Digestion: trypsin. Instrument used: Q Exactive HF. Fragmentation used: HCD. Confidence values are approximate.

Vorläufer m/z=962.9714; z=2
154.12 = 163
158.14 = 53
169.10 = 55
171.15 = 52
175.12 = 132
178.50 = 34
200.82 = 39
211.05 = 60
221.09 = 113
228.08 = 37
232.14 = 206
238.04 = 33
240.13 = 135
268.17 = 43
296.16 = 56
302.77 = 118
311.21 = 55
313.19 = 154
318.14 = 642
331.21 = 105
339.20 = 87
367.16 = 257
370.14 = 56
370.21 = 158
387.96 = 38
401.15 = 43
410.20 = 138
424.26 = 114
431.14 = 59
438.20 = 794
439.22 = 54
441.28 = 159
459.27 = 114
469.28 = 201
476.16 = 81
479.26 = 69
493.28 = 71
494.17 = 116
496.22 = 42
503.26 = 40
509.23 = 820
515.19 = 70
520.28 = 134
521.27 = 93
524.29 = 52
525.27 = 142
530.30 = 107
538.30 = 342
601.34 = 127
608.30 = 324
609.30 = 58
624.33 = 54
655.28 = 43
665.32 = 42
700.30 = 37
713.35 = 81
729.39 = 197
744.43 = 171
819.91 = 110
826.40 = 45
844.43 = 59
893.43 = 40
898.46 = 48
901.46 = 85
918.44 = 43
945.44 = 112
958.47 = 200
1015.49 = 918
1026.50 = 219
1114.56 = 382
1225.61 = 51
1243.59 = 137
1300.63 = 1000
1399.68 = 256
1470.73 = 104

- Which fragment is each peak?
  175.12,y1
232.14,y2
331.21,y3
459.27,y5
530.30,y6
601.34,y7
729.39,y9
844.43,y10
901.46,y11
958.47,y12
1015.49,y13
1114.56,y14
1243.59,y15
1300.63,y16
1399.68,y17
1470.73,y18
819.91,y20^2
367.16,b4-NH3
438.20,b5-NH3
509.23,b6-NH3
608.30,b7-NH3
665.32,b8-NH3
893.43,b10-NH3
169.10,AP internal
240.13,APA internal
339.20,PAAV internal
525.27,PAAVGE internal

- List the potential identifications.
  QSAPAAVGEVGGGDGAAAGAVGR
Probability correct: 0.99
Other contenders: none

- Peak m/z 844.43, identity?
  At m/z 844.43: y10, corresponding to the last 10 residues (DGAAAGAVGR), charge 1+.

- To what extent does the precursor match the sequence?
  Expected m/z 962.9772; deviation -6.0 ppm.